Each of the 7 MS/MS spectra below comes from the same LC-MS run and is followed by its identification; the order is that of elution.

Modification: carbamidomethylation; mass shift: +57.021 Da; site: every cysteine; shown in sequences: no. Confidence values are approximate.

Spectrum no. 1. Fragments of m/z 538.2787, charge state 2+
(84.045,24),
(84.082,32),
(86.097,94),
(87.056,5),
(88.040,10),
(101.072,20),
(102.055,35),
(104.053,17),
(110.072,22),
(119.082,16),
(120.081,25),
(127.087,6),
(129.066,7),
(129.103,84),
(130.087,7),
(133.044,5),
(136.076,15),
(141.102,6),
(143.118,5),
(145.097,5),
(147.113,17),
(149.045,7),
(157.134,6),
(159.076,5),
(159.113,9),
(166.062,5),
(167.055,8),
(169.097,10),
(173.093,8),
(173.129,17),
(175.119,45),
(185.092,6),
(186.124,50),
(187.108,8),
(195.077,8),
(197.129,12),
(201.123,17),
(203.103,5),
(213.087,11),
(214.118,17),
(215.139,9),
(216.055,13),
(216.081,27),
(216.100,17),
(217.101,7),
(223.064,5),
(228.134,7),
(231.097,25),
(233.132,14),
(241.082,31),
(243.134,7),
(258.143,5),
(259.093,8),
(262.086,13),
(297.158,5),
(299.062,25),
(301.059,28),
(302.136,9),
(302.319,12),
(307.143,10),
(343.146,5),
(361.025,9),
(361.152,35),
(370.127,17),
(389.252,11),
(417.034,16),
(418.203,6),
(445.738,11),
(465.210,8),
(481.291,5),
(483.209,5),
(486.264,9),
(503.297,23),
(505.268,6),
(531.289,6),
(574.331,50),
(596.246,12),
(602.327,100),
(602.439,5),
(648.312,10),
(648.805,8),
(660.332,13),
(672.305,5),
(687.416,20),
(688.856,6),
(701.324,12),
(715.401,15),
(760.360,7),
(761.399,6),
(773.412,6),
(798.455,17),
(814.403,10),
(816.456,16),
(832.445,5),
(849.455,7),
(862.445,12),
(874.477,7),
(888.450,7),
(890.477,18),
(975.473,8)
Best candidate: EEELANTIR isolated at M+1
Match probability: 0.90
Alternative assignments: NVM(ox)IPATTGR, 0.05
Different peptides fit this precursor.
Monoisotopic mass: 1073.5353 Da
Matched intensity: 28%
Observed mass: 1074.543 Da (M+1 peak)
Labelled peaks, taking the likeliest candidate:
y1: 175.119
y3: 389.252
y4: 503.297
y5: 574.331
y6: 687.416
y7: 816.456
b2: 259.093
y4-NH3: 486.264
y7-H2O: 798.455
b2-H2O: 241.082
b3-H2O: 370.127
b4-H2O: 483.209
a1: 102.055
a2: 231.097
imm(E-H2O): 84.045
imm(L/I): 86.097
imm(N): 87.056

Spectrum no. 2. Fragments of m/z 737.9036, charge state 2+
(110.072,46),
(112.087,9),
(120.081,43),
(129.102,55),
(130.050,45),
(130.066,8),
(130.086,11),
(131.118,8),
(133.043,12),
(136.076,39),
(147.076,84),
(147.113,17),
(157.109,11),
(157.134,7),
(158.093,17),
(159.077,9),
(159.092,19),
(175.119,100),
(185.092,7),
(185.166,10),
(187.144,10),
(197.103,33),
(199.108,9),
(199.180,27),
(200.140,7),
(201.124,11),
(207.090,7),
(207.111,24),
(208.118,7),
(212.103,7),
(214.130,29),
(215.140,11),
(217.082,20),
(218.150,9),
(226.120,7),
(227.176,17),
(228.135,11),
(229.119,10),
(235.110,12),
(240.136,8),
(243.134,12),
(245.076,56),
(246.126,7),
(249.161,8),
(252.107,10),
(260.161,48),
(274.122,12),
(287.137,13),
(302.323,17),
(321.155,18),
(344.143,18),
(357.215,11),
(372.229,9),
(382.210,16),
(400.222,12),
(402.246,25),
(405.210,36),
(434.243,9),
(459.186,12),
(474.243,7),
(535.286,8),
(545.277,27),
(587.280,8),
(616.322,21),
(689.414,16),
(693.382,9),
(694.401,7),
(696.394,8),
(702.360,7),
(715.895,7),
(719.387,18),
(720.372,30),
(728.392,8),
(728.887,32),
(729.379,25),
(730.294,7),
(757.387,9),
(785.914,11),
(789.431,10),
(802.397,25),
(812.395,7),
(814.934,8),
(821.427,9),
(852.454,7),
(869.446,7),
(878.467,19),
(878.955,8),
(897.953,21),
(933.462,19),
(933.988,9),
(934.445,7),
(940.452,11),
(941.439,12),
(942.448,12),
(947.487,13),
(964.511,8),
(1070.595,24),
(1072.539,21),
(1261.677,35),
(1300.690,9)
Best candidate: GRPTVIFALDTER
Match probability: 0.90
Alternative assignments: -
Monoisotopic mass: 1473.7940 Da
Precursor mass error: -0.9 ppm
Matched intensity: 22%
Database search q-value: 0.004
Observed mass: 1473.793 Da
Labelled peaks:
y1: 175.119
y3: 405.210
y8: 964.511
y11: 1261.677
b2: 214.130
b10: 1070.595
b12: 1300.690
y1-H2O: 157.109
y1-NH3: 158.093
y2-NH3: 287.137
y8-NH3: 947.487
y8-NH3 2+: 474.243
b2-NH3: 197.103
imm(R-NH3): 112.087
imm(F): 120.081

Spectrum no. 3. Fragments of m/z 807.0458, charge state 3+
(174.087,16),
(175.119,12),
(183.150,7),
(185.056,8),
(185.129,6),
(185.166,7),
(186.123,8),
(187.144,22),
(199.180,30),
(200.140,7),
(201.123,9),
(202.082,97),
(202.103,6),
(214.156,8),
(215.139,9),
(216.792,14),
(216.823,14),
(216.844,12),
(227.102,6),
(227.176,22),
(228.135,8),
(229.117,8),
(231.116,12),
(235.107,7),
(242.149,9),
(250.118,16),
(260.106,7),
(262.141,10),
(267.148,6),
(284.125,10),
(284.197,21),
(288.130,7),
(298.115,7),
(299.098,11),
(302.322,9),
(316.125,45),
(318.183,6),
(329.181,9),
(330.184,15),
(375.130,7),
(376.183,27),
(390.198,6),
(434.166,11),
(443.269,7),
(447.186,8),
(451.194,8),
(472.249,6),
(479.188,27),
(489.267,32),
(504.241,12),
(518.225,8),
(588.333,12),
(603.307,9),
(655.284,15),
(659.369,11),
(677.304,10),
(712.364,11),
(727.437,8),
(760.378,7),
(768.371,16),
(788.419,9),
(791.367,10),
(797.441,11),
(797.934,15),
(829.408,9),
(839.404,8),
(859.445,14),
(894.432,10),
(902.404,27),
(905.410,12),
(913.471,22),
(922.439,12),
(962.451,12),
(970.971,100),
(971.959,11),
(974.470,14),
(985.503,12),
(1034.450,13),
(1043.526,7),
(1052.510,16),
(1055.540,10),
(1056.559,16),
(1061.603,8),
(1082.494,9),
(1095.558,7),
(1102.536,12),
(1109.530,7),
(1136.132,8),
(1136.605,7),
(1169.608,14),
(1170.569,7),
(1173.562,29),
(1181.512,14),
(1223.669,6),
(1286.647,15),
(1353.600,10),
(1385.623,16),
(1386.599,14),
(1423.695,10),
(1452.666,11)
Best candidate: NSNYPGEYAHLAQDAEAVLNDK
Match probability: 0.99
Alternative assignments: -
Monoisotopic mass: 2418.1088 Da
Precursor mass error: +2.8 ppm
Matched intensity: 51%
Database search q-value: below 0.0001
Observed mass: 2418.116 Da
Labelled peaks:
y2: 262.141
y3: 376.183
y4: 489.267
y5: 588.333
y6: 659.369
y6 2+: 330.184
y7: 788.419
y8: 859.445
y9: 974.470
y10: 1102.536
y11: 1173.562
y12: 1286.647
y13: 1423.695
y13 2+: 712.364
y15 2+: 829.408
y17 2+: 922.439
y18 2+: 970.971
y19 2+: 1052.510
y20 2+: 1109.530
b2: 202.082
b3: 316.125
b4: 479.188
y4-NH3: 472.249
y18-NH3 2+: 962.451
b2-NH3: 185.056
b3-H2O: 298.115
b3-NH3: 299.098
a2: 174.087
a3: 288.130
a4: 451.194
LA internal: 185.129
LN-CO internal: 200.140
LN internal: 228.135
YA internal: 235.107
PGE internal: 284.125
AVL internal: 284.197
YPGE internal: 447.186
PGEYA internal: 518.225
PGEYAH internal: 655.284

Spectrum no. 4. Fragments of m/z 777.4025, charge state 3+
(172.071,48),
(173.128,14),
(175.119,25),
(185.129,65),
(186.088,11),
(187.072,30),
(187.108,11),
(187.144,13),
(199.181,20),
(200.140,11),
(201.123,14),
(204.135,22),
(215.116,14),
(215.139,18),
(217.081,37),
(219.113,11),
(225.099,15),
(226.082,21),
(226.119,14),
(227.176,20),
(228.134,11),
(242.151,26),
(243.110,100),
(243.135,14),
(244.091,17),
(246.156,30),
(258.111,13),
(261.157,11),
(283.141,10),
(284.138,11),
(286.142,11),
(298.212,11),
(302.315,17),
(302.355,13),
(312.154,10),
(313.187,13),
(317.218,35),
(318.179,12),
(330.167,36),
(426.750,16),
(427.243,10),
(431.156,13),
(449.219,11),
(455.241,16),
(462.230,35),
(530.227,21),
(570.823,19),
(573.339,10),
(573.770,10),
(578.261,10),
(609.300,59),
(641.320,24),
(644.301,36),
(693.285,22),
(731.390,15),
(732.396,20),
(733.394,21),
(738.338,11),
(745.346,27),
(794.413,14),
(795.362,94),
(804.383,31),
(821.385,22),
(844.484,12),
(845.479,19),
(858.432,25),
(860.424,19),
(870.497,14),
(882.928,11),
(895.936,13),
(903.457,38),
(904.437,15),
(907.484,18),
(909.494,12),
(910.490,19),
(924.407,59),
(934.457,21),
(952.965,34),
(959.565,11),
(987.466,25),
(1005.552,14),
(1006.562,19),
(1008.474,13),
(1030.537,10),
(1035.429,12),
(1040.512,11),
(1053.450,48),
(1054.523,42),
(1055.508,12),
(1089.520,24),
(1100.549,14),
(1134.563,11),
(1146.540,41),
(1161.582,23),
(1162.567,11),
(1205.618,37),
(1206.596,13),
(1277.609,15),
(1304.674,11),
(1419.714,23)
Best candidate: IALQNANWDVASILKDEMGNK
Match probability: 0.90
Alternative assignments: -
Monoisotopic mass: 2329.1736 Da
Precursor mass error: +5.2 ppm
Matched intensity: 17%
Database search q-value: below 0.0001
Observed mass: 2329.186 Da
Labelled peaks:
y2: 261.157
y3: 318.179
y4: 449.219
y5: 578.261
y6: 693.285
y7: 821.385
y8: 934.457
y10: 1134.563
y11: 1205.618
y12: 1304.674
y13: 1419.714
y15 2+: 860.424
y16 2+: 895.936
y17 2+: 952.965
b2: 185.129
b3: 298.212
y9-NH3: 1030.537
y20-NH3 2+: 1100.549
b9-H2O: 1008.474

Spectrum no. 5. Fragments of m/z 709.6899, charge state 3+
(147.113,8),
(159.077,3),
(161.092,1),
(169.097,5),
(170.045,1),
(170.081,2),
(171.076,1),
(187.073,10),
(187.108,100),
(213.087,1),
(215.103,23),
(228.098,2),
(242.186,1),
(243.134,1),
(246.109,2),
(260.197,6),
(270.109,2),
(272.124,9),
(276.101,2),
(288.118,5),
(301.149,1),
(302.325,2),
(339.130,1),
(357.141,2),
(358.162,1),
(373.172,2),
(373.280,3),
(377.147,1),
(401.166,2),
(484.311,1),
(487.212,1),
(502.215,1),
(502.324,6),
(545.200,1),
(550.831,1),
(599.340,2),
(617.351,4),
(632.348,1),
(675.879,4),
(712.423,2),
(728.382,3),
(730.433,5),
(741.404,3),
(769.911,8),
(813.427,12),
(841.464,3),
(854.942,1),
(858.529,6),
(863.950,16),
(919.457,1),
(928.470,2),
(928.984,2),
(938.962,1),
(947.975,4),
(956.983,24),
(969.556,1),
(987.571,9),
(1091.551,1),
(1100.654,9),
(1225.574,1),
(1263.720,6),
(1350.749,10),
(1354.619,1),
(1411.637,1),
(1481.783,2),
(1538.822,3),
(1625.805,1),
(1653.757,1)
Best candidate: DVGETSGMSYIEKLDELLK
Match probability: 0.99
Alternative assignments: -
Monoisotopic mass: 2126.0453 Da
Precursor mass error: +1.2 ppm
Matched intensity: 90%
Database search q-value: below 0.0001
Observed mass: 2126.048 Da
Labelled peaks:
y1: 147.113
y2: 260.197
y3: 373.280
y4: 502.324
y5: 617.351
y6: 730.433
y7: 858.529
y8: 987.571
y9: 1100.654
y9 2+: 550.831
y10: 1263.720
y11: 1350.749
y11 2+: 675.879
y12: 1481.783
y12 2+: 741.404
y13: 1538.822
y13 2+: 769.911
y14 2+: 813.427
y15 2+: 863.950
y16 2+: 928.470
y17 2+: 956.983
b2: 215.103
b3: 272.124
b4: 401.166
b5: 502.215
y2-H2O: 242.186
y4-H2O: 484.311
y5-H2O: 599.340
y6-H2O: 712.423
y8-H2O: 969.556
y15-H2O 2+: 854.942
y16-H2O 2+: 919.457
y17-H2O 2+: 947.975
a2: 187.108
a4: 373.172
GE-CO internal: 159.077
GE internal: 187.073
TSG-H2O internal: 228.098
IE internal: 243.134
TSG internal: 246.109
GET-H2O internal: 270.109
SGM internal: 276.101
GET internal: 288.118
LDE internal: 358.162
TSGM internal: 377.147

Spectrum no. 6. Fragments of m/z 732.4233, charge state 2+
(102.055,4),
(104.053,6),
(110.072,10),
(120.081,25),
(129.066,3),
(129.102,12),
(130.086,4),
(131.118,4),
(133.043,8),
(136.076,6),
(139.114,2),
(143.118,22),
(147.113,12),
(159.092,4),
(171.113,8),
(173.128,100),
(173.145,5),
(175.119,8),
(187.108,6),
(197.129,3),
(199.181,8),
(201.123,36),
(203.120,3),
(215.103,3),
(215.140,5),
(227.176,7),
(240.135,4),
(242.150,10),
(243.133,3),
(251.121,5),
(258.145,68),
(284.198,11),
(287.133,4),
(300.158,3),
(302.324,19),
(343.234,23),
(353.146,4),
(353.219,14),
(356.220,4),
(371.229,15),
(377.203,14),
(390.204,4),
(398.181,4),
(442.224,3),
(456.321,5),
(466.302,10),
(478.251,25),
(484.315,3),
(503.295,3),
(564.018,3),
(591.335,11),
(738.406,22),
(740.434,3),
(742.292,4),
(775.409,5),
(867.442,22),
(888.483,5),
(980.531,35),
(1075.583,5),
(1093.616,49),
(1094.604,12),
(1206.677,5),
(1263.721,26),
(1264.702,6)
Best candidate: SIGILLEFLTTEK
Match probability: 0.99
Alternative assignments: -
Monoisotopic mass: 1462.8283 Da
Precursor mass error: +2.6 ppm
Matched intensity: 78%
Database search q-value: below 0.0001
Observed mass: 1462.832 Da
Labelled peaks:
y1: 147.113
y3: 377.203
y4: 478.251
y5: 591.335
y6: 738.406
y7: 867.442
y8: 980.531
y9: 1093.616
y11: 1263.721
b2: 201.123
b3: 258.145
b4: 371.229
b5: 484.315
y1-H2O: 129.102
y1-NH3: 130.086
b3-H2O: 240.135
b4-H2O: 353.219
b5-H2O: 466.302
a2: 173.128
a4: 343.234
a5: 456.321
IG-CO internal: 143.118
IG internal: 171.113
LT-H2O internal: 197.129
IL-CO internal: 199.181
LT internal: 215.140
IL internal: 227.176
LE internal: 243.133
IGI internal: 284.198
LLE internal: 356.220
LEF internal: 390.204
imm(E): 102.055
imm(F): 120.081

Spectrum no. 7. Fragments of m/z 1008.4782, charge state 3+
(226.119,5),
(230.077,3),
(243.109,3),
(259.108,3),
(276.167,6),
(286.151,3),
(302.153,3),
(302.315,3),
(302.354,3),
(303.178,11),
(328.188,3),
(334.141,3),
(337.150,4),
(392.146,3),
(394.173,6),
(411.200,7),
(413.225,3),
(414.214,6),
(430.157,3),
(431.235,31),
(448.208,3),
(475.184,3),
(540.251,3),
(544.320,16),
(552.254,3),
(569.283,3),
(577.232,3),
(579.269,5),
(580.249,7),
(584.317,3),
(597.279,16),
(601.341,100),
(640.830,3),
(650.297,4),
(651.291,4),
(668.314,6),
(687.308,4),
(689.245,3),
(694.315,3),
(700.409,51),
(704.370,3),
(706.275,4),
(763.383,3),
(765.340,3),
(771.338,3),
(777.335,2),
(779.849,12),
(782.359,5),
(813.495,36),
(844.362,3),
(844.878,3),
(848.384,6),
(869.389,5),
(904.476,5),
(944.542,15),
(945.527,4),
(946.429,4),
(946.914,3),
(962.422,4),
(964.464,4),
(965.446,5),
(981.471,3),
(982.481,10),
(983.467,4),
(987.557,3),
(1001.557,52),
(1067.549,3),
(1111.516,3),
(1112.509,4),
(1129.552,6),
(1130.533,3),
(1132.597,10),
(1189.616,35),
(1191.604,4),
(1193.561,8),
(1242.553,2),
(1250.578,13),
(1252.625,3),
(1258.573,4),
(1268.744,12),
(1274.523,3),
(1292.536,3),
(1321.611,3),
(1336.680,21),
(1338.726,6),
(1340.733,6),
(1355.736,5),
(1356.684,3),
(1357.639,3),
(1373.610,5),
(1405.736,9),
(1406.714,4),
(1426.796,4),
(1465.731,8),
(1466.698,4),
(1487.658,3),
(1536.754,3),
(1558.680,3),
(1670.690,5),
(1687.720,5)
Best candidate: GQGPAWANSLFEDNAEFGMGMLVGIQQR
Match probability: 0.99
Alternative assignments: -
Monoisotopic mass: 3022.4066 Da
Precursor mass error: +2.1 ppm
Matched intensity: 71%
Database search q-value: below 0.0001
Protein match: Pyruvate dehydrogenase (Ferredoxin/flavodoxin-dependent) (QR46_1014, A0A132NY12)
Observed mass: 3022.413 Da
Labelled peaks:
y2: 303.178
y3: 431.235
y4: 544.320
y5: 601.341
y6: 700.409
y7: 813.495
y8: 944.542
y9: 1001.557
y10: 1132.597
y11: 1189.616
y12: 1336.680
y13: 1465.731
y14: 1536.754
b3: 243.109
b5: 411.200
b6: 597.279
b7: 668.314
b8: 782.359
b9: 869.389
b10: 982.481
b11: 1129.552
b12: 1258.573
b13: 1373.610
b14: 1487.658
b15: 1558.680
b16: 1687.720
y2-NH3: 286.151
y3-H2O: 413.225
y3-NH3: 414.214
y5-NH3: 584.317
b5-NH3: 394.173
b6-H2O: 579.269
b6-NH3: 580.249
b7-H2O: 650.297
b7-NH3: 651.291
b8-NH3: 765.340
b10-H2O: 964.464
b10-NH3: 965.446
b11-NH3: 1112.509
a6: 569.283
GPA internal: 226.119
DN internal: 230.077
GML internal: 302.153
EFG internal: 334.141
FED internal: 392.146
EDNA internal: 430.157

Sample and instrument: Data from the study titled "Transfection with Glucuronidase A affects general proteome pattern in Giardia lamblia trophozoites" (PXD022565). Material from Giardia duodenalis assemblage B was analysed. Sample details: strain: WBC6; material: trophozoites; genotype: wild type (untransfected); medium: modified TYI-S-33. For digestion, trypsin was used. Instrument and fragmentation method: Q Exactive HF, HCD.